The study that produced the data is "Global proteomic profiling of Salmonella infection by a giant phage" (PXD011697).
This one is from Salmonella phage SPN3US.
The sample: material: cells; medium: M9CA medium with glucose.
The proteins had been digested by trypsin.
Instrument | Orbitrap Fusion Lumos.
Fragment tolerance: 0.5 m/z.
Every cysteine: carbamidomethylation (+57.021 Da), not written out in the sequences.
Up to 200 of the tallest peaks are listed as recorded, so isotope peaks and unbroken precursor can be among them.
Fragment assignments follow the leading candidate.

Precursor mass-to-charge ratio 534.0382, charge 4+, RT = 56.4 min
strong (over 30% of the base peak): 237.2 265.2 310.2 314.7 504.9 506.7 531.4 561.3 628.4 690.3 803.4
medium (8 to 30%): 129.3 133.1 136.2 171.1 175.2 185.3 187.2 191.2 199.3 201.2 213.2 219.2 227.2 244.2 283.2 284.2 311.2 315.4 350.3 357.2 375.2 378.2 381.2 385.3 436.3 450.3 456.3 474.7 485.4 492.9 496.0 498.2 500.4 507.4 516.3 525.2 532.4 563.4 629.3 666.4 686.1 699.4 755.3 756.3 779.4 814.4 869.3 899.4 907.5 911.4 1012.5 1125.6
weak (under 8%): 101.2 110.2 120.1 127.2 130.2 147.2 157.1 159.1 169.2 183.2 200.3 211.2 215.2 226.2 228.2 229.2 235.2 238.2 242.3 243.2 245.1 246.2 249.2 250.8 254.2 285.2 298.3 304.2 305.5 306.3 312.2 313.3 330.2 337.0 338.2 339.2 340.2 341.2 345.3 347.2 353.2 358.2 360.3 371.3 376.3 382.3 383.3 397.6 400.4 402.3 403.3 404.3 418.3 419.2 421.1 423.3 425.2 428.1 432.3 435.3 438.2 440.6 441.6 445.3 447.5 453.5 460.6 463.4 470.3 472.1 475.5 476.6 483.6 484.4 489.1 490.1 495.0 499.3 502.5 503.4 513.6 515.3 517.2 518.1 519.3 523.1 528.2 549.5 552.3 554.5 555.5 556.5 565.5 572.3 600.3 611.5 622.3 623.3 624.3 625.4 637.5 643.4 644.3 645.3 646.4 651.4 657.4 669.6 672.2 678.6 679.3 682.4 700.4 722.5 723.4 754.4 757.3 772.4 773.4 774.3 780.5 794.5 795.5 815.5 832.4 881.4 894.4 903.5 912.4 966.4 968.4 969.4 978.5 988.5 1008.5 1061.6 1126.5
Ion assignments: y1 = 147.2, y2 = 244.2, y4 = 531.4, y5 = 628.4, y5^2 = 314.7, y6 = 699.4, y6^2 = 350.3, y7 = 814.4, y8 = 911.4, y8^2 = 456.3, y9 = 1008.5, y9^2 = 504.9, y10^2 = 561.3, b2 = 219.2, b3 = 347.2, b8 = 899.4, b9 = 1012.5, b9^2 = 506.7, b10 = 1125.6, b10^2 = 563.4, a2 = 191.2, y4 M+1 = 532.4, y5 M+1 = 629.3, y6 M+1 = 700.4, y7 M+1 = 815.5, y8 M+1 = 912.4, b10 M+1 = 1126.5
Peptide: M[Oxidation]AQGERPLILPPDAPMRPK
Probability correct: 99%
Share of listed intensity explained: 29%; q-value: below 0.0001; Residues whose order the peaks leave open: M1-A2, G4-L8, M16-R17